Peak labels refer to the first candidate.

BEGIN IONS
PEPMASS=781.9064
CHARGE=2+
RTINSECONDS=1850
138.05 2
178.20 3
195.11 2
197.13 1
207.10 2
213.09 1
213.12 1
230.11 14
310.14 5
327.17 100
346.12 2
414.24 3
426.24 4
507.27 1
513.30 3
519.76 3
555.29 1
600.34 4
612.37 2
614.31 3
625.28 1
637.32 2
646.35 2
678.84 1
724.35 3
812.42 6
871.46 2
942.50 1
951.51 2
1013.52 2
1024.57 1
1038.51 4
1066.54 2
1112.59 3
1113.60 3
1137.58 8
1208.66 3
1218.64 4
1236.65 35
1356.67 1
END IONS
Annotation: y2 (230.11) | y3 (327.17) | y4 (426.24) | b4 (414.24) | b5 (513.30) | b6 (600.34) | b8 (812.42) | b10 (1038.51) | b10²⁺ (519.76) | b11 (1137.58) | b12 (1236.65) | y2-NH3 (213.09) | y3-NH3 (310.14) | y6-NH3 (637.32) | b12-H2O (1218.64) | a12 (1208.66) | internal-PP (195.11) | internal-VP (197.13)
ID: VADKVSPDPEVVPPN [0.99]
Modified residues: none
Formula: C69H111N17O24
Explained intensity: 83%
Backbone bonds with an ion: 8 of 14
Protein match: Chlorophyll a-b binding protein, chloroplastic (LOC112286823, A9TED6)
Residues: 37-51
Protein's organism: Physcomitrium patens

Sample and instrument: Sample from Physcomitrium patens. Peptidomic mass spectrometry of the moss Physcomitrella patens was used to validate translation of small open reading frames predicted in long non-coding RNAs. The sample: material: gametophore; extract: endogenous peptides. Digestion: none; peptides measured without protease treatment. Acquisition details: instrument Q Exactive HF, fragmentation HCD.